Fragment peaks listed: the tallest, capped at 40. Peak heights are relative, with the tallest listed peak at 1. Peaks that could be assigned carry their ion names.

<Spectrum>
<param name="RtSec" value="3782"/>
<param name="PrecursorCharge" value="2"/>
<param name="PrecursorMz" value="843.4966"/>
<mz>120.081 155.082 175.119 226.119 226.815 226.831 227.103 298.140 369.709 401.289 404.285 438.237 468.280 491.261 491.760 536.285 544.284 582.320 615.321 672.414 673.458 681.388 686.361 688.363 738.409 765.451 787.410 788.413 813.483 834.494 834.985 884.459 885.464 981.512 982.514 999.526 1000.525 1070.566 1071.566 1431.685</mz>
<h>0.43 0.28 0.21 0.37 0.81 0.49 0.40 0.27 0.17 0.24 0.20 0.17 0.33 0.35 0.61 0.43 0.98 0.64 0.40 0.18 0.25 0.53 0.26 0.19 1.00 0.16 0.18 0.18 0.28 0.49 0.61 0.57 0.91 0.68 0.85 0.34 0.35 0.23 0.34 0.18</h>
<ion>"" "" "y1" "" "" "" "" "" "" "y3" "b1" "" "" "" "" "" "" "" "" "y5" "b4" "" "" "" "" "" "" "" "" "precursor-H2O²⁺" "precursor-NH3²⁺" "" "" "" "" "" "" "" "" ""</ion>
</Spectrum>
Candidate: [TMTpro]-VGLVPEDRDIIR - high, 90%
Modified residues: a TMTpro tag on the N-terminus
Calculated mass: 1684.9797 Da
Bonds covered: 5 of 11
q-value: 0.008
Protein: GTPase Der (engA, Q6MLR3)
Location: 101-112
Species: Bdellovibrio bacteriovorus
Observed mass: 1684.979 Da
Likely co-fragmented peptide: [TMTpro]-YNVGFNAPGAPEAGATNGYNNPPTAAPGNTR/4 at m/z 841.91, with y5 (544.284); b2 (582.320); y6 (615.321); b3 (681.388); y7 (686.361); b4 (738.409); y8 (787.410); y9 (884.459); y10 (981.512); b6 (999.526); b7 (1070.566)

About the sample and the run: Species: Bdellovibrio bacteriovorus HD100. Sample details: strain: HD100 and K-12 MG1655; material: cell pellet; genotype: wild type; medium: Ca/HEPES buffer. Digested with trypsin. The data come from Orbitrap Fusion Lumos.